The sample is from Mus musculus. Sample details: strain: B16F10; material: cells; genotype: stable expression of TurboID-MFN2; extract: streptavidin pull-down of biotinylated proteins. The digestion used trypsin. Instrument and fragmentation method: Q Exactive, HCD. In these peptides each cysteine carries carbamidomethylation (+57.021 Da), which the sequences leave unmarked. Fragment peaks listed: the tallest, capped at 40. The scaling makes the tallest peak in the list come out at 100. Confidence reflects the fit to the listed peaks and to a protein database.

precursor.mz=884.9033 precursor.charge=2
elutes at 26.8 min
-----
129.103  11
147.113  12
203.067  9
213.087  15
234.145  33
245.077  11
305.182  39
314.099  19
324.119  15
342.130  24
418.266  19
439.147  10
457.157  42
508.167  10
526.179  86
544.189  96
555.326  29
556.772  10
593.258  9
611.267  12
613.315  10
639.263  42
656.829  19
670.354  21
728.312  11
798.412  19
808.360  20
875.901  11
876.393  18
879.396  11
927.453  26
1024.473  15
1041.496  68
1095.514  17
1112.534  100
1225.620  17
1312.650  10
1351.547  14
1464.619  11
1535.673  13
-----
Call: (-17.03)-QTEDSLANEQDHLASK
Certainty: 0.99
Could also be: none in contention
Modified residues: cyclisation to pyroglutamate on the N-terminus | Elemental formula: C72H113N21O31 | Calculated monoisotopic mass: 1767.7911 Da | Mass error: +0.5 ppm | Intensity explained: 92% | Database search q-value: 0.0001 | Taxon: Mus musculus | Order not fixed by the main ion series: Q1-T2
Labelled peaks: 129.103 y1-H2O+, 147.113 y1+, 203.067 internal-DS, 213.087 b2+, 234.145 y2+, 245.077 internal-ED, 305.182 y3+, 324.119 b3-H2O+, 342.130 b3+, 418.266 y4+, 439.147 b4-H2O+, 457.157 b4+, 526.179 b5-H2O+, 544.189 b5+, 555.326 y5+, 556.772 y10++, 613.315 y11++, 639.263 b6-H2O+, 656.829 y12++, 670.354 y6+, 728.312 b7+, 798.412 y7+, 875.901 p-H2O++, 876.393 p-NH3++, 927.453 y8+, 1024.473 y9-NH3+, 1041.496 y9+, 1095.514 y10-NH3+, 1112.534 y10+, 1225.620 y11+, 1312.650 y12+, 1351.547 b12+, 1464.619 b13+, 1535.673 b14+